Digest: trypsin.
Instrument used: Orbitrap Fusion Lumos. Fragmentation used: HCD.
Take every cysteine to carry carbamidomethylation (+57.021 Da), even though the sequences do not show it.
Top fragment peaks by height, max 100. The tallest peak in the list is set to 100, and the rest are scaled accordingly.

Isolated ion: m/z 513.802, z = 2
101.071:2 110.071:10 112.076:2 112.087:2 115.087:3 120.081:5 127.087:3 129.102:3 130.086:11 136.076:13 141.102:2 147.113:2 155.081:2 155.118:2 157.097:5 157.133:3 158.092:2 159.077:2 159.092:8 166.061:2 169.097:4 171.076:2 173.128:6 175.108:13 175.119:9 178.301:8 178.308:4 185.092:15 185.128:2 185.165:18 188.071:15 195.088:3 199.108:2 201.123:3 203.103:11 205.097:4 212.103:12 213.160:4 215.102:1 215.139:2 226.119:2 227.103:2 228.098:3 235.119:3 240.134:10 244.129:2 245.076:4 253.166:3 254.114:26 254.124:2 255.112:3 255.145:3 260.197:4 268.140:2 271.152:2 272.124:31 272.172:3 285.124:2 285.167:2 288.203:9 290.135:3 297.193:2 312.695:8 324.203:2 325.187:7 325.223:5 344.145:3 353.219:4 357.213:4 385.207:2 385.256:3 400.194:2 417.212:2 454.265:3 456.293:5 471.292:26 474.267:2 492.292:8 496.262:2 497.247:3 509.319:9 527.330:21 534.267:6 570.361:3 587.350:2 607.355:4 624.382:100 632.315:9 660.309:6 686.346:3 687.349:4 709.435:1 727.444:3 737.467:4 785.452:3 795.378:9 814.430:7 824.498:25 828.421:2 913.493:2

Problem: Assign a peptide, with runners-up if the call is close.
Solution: TTSIPAAIRP (confident)

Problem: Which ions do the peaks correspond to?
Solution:
imm R-NH3	112.09
a2	175.11
b2-H2O	185.09
b2	203.10
int(PAA)	240.13
y2-NH3	255.15
b3-H2O	272.12
y2	272.17
b3	290.14
y6 2+	312.70
int(IPAA)	353.22
b4-H2O	385.21
y3	385.26
y4	456.29
int(PAAIR)	509.32
y5	527.33
y6-NH3	607.36
y6	624.38
y7	737.47
y8	824.50

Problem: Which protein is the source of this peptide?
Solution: CLIC N-terminal domain-containing protein (O3P69_008440, A0AAW0SLK4), residues 315 to 324.